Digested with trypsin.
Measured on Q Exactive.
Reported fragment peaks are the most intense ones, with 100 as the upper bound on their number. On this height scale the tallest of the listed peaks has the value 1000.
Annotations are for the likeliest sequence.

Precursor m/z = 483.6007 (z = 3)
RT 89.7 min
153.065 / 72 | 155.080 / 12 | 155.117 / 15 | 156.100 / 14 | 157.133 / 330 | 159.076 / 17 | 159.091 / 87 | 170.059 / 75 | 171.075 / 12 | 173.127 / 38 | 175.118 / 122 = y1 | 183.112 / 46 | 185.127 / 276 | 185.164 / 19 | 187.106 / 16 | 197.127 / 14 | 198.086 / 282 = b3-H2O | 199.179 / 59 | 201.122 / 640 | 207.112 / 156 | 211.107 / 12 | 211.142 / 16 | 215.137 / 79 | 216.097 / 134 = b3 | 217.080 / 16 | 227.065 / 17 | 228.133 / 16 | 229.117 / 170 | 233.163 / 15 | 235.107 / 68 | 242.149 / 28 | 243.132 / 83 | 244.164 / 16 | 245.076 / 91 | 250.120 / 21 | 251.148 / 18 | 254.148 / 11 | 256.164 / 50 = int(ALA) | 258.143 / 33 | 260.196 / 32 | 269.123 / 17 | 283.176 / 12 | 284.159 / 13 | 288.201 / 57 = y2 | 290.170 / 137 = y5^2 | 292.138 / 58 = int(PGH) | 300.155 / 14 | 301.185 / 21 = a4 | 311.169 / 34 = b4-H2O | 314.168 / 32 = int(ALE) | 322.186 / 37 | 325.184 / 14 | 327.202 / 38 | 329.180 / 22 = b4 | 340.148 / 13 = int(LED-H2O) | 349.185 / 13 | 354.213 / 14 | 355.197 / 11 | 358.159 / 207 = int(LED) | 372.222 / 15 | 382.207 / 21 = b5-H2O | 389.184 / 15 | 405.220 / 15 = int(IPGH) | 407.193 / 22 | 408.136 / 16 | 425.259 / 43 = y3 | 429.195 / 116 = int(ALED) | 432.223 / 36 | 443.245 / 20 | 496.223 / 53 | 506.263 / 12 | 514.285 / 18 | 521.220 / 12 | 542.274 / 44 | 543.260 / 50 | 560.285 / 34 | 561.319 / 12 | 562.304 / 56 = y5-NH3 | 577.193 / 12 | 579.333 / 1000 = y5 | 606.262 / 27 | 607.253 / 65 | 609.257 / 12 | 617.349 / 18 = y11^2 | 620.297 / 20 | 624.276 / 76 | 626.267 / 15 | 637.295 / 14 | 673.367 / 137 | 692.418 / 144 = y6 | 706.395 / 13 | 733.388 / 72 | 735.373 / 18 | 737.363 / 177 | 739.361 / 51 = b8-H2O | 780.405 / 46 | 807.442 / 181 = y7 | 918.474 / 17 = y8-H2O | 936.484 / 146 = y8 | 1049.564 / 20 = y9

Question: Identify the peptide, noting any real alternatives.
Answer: GSALALEDIPGHIR
Confidence: 0.99

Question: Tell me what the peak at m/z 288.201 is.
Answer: m/z 288.201, ion y2, the last 2 residues (IR), charge 1+.

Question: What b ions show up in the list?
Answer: b3 and b4.

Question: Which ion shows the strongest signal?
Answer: The ion y5 gives the peak at m/z 579.333; it corresponds to the last 5 residues (PGHIR), charge 1+.

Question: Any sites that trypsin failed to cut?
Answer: None were missed.